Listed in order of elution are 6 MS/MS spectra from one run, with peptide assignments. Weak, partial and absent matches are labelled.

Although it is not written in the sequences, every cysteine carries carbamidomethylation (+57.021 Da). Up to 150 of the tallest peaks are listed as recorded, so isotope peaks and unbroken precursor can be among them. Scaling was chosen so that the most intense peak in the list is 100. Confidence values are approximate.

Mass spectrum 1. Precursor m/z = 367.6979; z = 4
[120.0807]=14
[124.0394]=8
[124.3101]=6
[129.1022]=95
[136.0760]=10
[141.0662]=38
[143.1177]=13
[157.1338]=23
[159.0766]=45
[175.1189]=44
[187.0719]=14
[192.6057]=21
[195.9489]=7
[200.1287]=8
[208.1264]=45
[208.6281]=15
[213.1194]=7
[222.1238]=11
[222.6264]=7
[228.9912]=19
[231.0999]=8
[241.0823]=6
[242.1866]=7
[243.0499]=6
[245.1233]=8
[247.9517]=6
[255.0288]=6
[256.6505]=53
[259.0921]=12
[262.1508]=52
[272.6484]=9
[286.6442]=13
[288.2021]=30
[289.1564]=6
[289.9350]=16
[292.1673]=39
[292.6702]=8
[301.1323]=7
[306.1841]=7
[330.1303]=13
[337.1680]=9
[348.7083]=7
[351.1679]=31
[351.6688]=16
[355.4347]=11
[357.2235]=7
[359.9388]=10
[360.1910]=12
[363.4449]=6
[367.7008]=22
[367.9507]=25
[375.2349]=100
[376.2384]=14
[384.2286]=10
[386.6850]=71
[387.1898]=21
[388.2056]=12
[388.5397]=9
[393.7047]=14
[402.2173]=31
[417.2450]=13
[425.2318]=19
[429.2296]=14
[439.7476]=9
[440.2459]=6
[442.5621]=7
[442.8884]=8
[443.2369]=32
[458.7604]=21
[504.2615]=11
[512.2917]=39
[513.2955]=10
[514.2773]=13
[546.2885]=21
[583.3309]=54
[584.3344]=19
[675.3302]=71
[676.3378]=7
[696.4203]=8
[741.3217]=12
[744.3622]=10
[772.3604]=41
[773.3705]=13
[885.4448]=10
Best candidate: K(+14.02)YHEEALAHLSR
Confidence in the match: 0.85
Peak identities: 175.1189 (y1), 262.1508 (y2), 375.2349 (y3), 512.2917 (y4), 256.6505 (y4 2+), 583.3309 (y5), 292.1673 (y5 2+), 696.4203 (y6), 348.7083 (y6 2+), 384.2286 (y7 2+), 388.2056 (y10 3+), 442.5621 (y11 3+), 306.1841 (b2), 443.2369 (b3), 222.1238 (b3 2+), 286.6442 (b4 2+), 351.1679 (b5 2+), 772.3604 (b6), 386.6850 (b6 2+), 885.4448 (b7), 245.1233 (y2-NH3), 357.2235 (y3-H2O), 439.7476 (y8-H2O 2+), 504.2615 (y9-H2O 2+), 289.1564 (b2-NH3), 425.2318 (b3-H2O), 213.1194 (b3-H2O 2+), 744.3622 (a6), 363.4449 (prec-NH3 4+), 367.7008 (prec 4+), 241.0823 (int(EE-H2O)), 259.0921 (int(EE)), 330.1303 (int(EEA)), 136.0760 (Y immonium), 292.6702 (y5 2+ isotope), 351.6688 (b5 2+ isotope), 367.9507 (prec 4+ isotope), 376.2384 (y3 isotope), 387.1898 (b6 2+ isotope), 388.5397 (y10 3+ isotope), 440.2459 (y8-H2O 2+ isotope), 513.2955 (y4 isotope), 584.3344 (y5 isotope), 773.3705 (b6 isotope)

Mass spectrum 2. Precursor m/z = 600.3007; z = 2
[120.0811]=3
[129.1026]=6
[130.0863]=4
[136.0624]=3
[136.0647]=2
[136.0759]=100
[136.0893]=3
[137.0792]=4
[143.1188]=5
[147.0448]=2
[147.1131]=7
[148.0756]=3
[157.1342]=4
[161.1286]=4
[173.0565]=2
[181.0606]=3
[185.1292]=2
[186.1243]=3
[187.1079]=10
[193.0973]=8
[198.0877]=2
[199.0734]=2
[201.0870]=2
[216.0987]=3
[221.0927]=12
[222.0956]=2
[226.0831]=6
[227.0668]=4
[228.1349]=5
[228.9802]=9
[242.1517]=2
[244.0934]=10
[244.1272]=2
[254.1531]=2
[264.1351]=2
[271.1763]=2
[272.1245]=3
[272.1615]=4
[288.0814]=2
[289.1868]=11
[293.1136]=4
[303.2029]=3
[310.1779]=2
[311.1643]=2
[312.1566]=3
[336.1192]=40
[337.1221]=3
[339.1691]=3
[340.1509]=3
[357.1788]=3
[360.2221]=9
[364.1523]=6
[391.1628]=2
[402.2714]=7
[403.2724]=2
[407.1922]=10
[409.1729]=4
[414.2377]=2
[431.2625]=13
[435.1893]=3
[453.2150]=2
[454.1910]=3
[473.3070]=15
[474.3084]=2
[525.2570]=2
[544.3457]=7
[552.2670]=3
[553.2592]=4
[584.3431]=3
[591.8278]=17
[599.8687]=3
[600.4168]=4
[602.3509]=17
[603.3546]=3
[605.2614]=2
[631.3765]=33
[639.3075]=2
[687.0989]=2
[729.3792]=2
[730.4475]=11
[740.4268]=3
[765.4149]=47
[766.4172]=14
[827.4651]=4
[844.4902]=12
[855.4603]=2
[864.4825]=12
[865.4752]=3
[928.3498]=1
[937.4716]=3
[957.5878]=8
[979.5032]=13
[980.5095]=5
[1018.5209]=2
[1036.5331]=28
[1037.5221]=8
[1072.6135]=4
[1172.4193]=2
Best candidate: not identified

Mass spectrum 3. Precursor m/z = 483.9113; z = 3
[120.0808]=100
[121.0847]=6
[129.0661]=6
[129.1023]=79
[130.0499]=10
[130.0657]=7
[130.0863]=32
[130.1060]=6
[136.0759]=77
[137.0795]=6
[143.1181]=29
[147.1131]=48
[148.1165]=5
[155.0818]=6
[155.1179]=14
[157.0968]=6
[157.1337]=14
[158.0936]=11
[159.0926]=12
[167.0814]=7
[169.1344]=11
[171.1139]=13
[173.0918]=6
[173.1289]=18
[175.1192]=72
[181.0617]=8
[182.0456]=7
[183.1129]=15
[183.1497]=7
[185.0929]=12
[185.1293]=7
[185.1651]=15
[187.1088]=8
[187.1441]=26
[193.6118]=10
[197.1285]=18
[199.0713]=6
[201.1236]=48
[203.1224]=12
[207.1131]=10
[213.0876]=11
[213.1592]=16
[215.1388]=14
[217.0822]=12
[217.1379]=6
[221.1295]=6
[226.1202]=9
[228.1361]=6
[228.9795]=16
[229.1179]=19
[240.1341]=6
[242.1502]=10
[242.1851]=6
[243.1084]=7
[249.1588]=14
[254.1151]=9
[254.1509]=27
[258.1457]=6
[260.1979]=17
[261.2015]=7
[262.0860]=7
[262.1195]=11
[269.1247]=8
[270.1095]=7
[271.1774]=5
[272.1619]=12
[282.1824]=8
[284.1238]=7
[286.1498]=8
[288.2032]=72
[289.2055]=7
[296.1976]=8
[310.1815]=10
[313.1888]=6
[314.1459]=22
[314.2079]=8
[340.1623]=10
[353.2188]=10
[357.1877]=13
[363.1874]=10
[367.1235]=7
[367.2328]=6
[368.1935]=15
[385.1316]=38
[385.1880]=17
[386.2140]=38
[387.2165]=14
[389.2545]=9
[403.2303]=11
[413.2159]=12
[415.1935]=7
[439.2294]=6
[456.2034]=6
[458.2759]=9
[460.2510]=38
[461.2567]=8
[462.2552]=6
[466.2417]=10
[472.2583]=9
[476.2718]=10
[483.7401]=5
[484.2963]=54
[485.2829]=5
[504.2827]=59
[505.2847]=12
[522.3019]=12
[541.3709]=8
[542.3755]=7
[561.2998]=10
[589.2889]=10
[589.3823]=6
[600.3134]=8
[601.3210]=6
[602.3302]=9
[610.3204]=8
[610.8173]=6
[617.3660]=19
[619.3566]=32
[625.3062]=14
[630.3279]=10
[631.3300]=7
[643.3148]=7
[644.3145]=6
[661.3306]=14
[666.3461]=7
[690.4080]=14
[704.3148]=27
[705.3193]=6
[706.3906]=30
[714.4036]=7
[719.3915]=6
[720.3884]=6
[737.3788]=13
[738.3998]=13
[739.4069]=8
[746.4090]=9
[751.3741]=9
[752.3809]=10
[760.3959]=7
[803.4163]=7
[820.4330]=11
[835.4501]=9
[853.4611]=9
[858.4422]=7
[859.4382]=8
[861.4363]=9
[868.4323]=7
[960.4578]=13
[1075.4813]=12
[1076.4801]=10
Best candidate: K(+14.02)VFDLEDEGDIR
Confidence in the match: 0.50
Other candidates: KVFD(+14.02)LEDEGDIR [0.30]
Peak identities for the leading candidate: 175.1192 (y1), 288.2032 (y2), 403.2303 (y3), 460.2510 (y4), 589.2889 (y5), 704.3148 (y6), 242.1851 (b2), 389.2545 (b3), 504.2827 (b4), 617.3660 (b5), 746.4090 (b6), 861.4363 (b7), 158.0936 (y1-NH3), 271.1774 (y2-NH3), 120.0808 (F immonium), 121.0847 (F immonium isotope), 289.2055 (y2 isotope), 461.2567 (y4 isotope), 505.2847 (b4 isotope), 705.3193 (y6 isotope)

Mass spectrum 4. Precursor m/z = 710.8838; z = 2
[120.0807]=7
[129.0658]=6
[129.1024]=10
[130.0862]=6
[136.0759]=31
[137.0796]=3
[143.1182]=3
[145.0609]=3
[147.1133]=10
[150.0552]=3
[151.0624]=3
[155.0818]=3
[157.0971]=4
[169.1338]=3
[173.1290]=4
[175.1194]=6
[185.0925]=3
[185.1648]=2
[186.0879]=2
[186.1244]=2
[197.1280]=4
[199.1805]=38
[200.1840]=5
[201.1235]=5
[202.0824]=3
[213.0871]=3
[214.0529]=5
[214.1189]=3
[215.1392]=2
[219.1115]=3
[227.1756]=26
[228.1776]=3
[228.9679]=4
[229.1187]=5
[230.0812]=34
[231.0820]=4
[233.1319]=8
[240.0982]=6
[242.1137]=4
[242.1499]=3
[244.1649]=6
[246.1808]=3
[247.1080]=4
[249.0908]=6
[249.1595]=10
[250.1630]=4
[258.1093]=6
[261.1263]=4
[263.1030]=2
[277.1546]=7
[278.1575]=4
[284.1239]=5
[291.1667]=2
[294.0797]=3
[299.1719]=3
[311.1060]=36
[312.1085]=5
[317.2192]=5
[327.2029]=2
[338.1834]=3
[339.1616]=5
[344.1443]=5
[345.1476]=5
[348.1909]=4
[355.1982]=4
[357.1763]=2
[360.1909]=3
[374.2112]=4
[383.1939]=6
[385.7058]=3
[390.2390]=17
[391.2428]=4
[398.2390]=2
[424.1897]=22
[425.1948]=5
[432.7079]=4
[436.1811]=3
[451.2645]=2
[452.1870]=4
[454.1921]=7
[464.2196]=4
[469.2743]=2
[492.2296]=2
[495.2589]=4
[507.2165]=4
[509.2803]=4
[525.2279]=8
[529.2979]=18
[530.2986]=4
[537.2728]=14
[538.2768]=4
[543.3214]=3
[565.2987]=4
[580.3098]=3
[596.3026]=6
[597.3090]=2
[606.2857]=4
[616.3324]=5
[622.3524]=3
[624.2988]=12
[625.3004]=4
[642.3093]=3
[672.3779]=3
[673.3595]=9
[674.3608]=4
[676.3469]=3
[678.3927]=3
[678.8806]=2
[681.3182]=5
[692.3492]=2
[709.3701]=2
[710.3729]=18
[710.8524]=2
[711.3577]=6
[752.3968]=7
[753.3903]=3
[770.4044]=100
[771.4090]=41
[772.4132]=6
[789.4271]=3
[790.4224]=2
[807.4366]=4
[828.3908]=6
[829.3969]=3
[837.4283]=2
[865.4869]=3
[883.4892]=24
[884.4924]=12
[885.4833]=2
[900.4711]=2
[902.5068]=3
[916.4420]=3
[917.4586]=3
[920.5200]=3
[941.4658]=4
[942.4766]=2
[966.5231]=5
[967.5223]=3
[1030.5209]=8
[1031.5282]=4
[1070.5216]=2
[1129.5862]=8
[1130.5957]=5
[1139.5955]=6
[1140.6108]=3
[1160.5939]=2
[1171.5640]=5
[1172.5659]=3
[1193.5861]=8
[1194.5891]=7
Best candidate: IIYM(+15.99)LPGSPDAVK selected as M+1
Confidence in the match: 0.99
Peak identities: 147.1133 (y1), 246.1808 (y2), 317.2192 (y3), 529.2979 (y5), 616.3324 (y6), 673.3595 (y7), 770.4044 (y8), 385.7058 (y8 2+), 883.4892 (y9), 1030.5209 (y10), 1193.5861 (y11), 227.1756 (b2), 390.2390 (b3), 537.2728 (b4), 129.1024 (y1-H2O), 130.0862 (y1-NH3), 752.3968 (y8-H2O), 865.4869 (y9-H2O), 966.5231 (y10-CH4SO), 1129.5862 (y11-CH4SO), 199.1805 (a2), 509.2803 (a4), 145.0609 (int(GS)), 155.0818 (int(PG)), 157.0971 (int(SP-CO)), 185.0925 (int(SP)), 213.0871 (int(PD)), 233.1319 (int(M(+15.99)L-CO)), 242.1137 (int(PGS)), 249.1595 (int(IY-CO)), 261.1263 (int(M(+15.99)L)), 277.1546 (int(IY)), 284.1239 (int(PDA)), 311.1060 (int(YM(+15.99))), 355.1982 (int(LPGS)), 383.1939 (int(PDAV)), 424.1897 (int(IYM(+15.99))), 454.1921 (int(PGSPD)), 525.2279 (int(PGSPDA)), 136.0759 (Y immonium), 137.0796 (Y immonium isotope), 200.1840 (a2 isotope), 228.1776 (b2 isotope), 250.1630 (int(IY-CO) isotope), 312.1085 (int(YM(+15.99)) isotope), 391.2428 (b3 isotope), 425.1948 (int(IYM(+15.99)) isotope), 530.2986 (y5 isotope), 538.2768 (b4 isotope), 674.3608 (y7 isotope), 771.4090 (y8 isotope), 772.4132 (y8 2nd isotope), 884.4924 (y9 isotope), 967.5223 (y10-CH4SO isotope), 1031.5282 (y10 isotope), 1130.5957 (y11-CH4SO isotope), 1194.5891 (y11 isotope)

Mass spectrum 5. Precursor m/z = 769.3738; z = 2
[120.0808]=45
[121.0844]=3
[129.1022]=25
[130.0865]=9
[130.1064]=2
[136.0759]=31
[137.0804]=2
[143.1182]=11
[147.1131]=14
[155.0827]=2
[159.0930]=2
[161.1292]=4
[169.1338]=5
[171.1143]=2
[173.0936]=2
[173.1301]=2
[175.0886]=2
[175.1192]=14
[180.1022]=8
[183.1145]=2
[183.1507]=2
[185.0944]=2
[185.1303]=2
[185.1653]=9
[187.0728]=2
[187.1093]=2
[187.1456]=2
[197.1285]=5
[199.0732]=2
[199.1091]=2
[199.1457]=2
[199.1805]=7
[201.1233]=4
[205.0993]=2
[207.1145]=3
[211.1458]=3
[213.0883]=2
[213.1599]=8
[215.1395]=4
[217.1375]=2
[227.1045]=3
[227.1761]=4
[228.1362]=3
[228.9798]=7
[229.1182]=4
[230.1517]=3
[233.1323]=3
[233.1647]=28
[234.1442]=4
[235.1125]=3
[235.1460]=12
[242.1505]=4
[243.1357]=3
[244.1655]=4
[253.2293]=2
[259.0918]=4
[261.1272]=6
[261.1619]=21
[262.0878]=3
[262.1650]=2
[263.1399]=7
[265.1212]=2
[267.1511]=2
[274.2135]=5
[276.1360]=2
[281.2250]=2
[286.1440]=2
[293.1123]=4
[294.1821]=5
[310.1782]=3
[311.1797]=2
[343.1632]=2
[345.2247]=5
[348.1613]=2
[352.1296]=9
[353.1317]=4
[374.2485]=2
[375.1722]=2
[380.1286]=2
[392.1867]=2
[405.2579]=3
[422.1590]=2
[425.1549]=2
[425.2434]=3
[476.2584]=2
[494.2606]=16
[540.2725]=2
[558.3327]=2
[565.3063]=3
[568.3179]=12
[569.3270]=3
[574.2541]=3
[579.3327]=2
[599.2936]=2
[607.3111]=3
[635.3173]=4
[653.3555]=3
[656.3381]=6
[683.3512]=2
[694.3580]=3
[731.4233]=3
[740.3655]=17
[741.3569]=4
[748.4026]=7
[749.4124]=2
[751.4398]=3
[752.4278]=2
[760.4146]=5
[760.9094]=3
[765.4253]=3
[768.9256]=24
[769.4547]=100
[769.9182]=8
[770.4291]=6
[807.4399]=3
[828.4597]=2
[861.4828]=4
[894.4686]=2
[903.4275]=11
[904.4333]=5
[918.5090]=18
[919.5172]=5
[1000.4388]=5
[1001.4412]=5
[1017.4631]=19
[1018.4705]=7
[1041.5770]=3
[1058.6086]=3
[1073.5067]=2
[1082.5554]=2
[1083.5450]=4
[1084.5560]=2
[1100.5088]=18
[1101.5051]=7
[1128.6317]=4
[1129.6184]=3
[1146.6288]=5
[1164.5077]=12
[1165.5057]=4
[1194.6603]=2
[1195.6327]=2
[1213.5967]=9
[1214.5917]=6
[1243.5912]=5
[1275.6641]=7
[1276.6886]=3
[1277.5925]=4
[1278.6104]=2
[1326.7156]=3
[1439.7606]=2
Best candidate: no confident match

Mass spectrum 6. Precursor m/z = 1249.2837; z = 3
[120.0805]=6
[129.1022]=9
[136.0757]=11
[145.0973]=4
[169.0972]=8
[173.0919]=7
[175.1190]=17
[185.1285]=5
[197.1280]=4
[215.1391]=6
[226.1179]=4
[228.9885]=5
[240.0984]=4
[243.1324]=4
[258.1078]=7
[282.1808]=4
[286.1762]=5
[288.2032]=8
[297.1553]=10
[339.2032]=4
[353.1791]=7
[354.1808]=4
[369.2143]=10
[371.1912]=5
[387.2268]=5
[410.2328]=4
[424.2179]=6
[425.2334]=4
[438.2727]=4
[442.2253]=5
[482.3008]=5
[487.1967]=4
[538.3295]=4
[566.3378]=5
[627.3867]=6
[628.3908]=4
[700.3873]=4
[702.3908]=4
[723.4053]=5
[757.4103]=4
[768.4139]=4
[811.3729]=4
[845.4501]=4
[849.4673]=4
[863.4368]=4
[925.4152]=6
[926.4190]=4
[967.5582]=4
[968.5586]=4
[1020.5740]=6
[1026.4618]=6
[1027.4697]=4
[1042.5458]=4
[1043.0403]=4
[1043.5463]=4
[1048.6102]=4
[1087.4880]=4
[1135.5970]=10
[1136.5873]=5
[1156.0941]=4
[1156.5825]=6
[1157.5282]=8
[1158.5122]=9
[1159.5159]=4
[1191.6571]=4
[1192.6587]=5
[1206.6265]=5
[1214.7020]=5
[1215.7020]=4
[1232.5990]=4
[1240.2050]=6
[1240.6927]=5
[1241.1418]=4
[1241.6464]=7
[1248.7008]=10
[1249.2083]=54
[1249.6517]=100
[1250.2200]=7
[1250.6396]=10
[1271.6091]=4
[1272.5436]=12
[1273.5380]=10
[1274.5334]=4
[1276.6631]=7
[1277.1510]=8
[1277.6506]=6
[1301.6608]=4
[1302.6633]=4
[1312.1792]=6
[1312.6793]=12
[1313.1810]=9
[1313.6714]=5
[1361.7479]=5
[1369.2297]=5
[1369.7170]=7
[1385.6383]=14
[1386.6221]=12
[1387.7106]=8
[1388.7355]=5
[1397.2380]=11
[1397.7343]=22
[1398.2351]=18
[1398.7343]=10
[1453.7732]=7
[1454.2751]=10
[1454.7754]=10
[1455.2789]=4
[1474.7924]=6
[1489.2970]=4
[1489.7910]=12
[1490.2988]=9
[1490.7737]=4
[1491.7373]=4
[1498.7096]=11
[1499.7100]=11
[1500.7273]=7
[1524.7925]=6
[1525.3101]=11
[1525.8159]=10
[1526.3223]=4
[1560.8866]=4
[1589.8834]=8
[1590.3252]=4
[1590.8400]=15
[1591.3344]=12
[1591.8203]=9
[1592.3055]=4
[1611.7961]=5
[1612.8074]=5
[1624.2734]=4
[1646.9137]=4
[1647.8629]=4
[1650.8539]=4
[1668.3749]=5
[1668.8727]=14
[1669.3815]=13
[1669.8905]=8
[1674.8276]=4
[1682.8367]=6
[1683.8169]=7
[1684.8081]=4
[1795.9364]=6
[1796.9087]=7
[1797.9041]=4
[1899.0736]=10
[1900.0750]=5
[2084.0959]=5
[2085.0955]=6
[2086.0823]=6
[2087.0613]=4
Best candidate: TALTLAEYLAFEQDM(+15.99)HVLAILIDMTNYCEALR selected as M+1
Confidence in the match: 0.95
Other candidates: TALTLAEYLAFEQDMH(+15.99)VLAILIDMTNYCEALR selected as M+1 [0.05]
Peak identities for the leading candidate: 175.1190 (y1), 288.2032 (y2), 811.3729 (y6), 925.4152 (y7), 1026.4618 (y8), 1157.5282 (y9), 1272.5436 (y10), 1385.6383 (y11), 1498.7096 (y12), 1611.7961 (y13), 1682.8367 (y14), 1795.9364 (y15), 173.0919 (b2), 286.1762 (b3), 387.2268 (b4), 700.3873 (b7), 863.4368 (b8), 369.2143 (b4-H2O), 482.3008 (b5-H2O), 845.4501 (b8-H2O), 145.0973 (a2), 120.0805 (F immonium), 136.0757 (Y immonium), 926.4190 (y7 isotope), 1027.4697 (y8 isotope), 1273.5380 (y10 isotope), 1274.5334 (y10 2nd isotope), 1499.7100 (y12 isotope), 1612.8074 (y13 isotope)

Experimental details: The sample: organism: Metallosphaera javensis; material: whole cells; treatment: none (host monoculture). Enzyme: trypsin. Run on Orbitrap Exploris 480, fragmented with HCD.